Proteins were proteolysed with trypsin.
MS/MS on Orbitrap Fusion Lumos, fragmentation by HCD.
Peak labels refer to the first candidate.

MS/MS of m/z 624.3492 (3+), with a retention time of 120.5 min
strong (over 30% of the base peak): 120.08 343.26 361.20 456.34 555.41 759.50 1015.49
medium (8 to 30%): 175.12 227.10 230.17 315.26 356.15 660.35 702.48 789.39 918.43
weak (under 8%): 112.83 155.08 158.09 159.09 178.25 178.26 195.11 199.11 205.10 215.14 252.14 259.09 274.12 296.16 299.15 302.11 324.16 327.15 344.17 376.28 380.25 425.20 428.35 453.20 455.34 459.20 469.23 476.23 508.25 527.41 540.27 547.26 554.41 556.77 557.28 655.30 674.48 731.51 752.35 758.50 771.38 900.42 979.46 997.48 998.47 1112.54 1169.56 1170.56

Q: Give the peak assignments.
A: 120.08 immonium F, 155.08 int(GP), 158.09 y1-NH3, 159.09 immonium W, 175.12 y1, 195.11 int(PP), 199.11 int(PE-CO), 205.10 int(FG), 227.10 int(PE), 230.17 intact tag, 252.14 int(GPP), 259.09 int(EE), 274.12 int(DW-CO), 302.11 int(DW), 315.26 a1, 324.16 int(PPE), 343.26 b1, 344.17 y2-NH3, 356.15 int(PEE), 361.20 y2, 428.35 a2, 453.20 int(PPEE), 456.34 b2, 459.20 y3-NH3, 469.23 int(PEEL), 476.23 y3, 508.25 y8²⁺, 527.41 a3, 540.27 int(PEELA), 547.26 y4, 555.41 b3, 556.77 y9²⁺, 557.28 y9²⁺+i, 655.30 int(PEELAD), 660.35 y5, 674.48 a4, 702.48 b4, 731.51 a5, 759.50 b5, 771.38 y6-H2O, 789.39 y6, 900.42 y7-H2O, 918.43 y7, 997.48 y8-H2O, 998.47 y8-NH3, 1015.49 y8, 1112.54 y9, 1169.56 y10, 1170.56 y10+i

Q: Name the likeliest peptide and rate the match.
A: [+229.1629]-IIVFGPPEELADWR
Probability correct: 99%

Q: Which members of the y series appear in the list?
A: y1, y2, y3, y4, y5, y6, y7, y8, y9 and y10.

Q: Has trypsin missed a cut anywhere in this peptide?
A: No site was missed.